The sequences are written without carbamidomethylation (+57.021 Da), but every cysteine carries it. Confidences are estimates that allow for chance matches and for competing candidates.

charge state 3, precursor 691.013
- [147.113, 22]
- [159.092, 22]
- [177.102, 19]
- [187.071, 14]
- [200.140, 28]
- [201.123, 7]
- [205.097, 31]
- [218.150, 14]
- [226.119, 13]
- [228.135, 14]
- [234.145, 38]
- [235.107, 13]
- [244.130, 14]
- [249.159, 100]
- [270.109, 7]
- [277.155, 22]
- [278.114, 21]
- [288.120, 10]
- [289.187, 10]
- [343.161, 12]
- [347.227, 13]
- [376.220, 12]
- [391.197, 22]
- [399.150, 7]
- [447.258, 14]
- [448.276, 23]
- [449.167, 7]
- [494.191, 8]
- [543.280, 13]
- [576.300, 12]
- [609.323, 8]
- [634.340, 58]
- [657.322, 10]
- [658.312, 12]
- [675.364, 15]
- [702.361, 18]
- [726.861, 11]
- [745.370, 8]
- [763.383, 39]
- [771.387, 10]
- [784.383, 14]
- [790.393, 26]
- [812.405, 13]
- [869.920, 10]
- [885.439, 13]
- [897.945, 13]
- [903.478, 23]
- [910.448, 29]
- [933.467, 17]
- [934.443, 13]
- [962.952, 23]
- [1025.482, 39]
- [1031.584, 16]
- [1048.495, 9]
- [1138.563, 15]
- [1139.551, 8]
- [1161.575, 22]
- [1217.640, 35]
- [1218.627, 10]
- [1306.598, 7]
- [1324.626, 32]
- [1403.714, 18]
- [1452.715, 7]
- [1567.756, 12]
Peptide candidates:
1. LYNIDKGEIDFEGETISK (confident)
Modified residues: none
Calculated mass: 2070.0157 Da
Cleavages seen: 14 of 17
Protein match: Oligopeptide transport ATP-binding protein OppF (oppF, P72479)
Order not shown by the fragments: L1-Y2, G7-E8, G13-E14
Marked peaks:
m/z 249.159: a_2
m/z 634.340: y_6
m/z 1025.482: y_9
m/z 763.383: y_7
m/z 234.145: y_2
m/z 1324.626: y_12
m/z 910.448: y_8
m/z 200.140: NI-CO internal
m/z 962.952: b_17(2+)
m/z 448.276: y_4
m/z 277.155: b_2
m/z 1161.575: b_10
m/z 147.113: y_1
m/z 391.197: b_3
m/z 278.114: YN internal
m/z 933.467: b_8
m/z 1138.563: y_10
m/z 228.135: NI internal
m/z 244.130: DK internal
m/z 187.071: GE internal
m/z 784.383: y_14(2+)
m/z 347.227: y_3
m/z 897.945: y_16(2+)
m/z 1567.756: y_14
m/z 343.161: NID internal
m/z 726.861: y_13(2+)
m/z 288.120: GET internal
m/z 745.370: y_7-H2O
m/z 201.123: IS internal
m/z 1452.715: y_13
m/z 1306.598: y_12-H2O
m/z 270.109: GET-H2O internal
Probable co-eluting peptide: FGEDGYWGEKLDVEASAAK (3+), giving b_2 205.097, y_2 218.150, y_3 289.187, y_4 376.220, y_5 447.258, b_4 449.167, y_6 576.300, y_7 675.364, y_8 790.393, y_9 903.478, y_12 1217.640, y_13 1403.714

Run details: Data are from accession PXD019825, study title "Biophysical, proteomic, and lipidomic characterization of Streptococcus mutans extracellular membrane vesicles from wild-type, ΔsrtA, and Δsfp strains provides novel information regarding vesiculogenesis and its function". The sample comes from Streptococcus mutans serotype C. The sample: material: cytoplasmic membrane; medium: Terleckyj defined medium; genotype: srtA deletion. Peptides were produced with trypsin as the protease. Mass spectrometer: Q Exactive HF.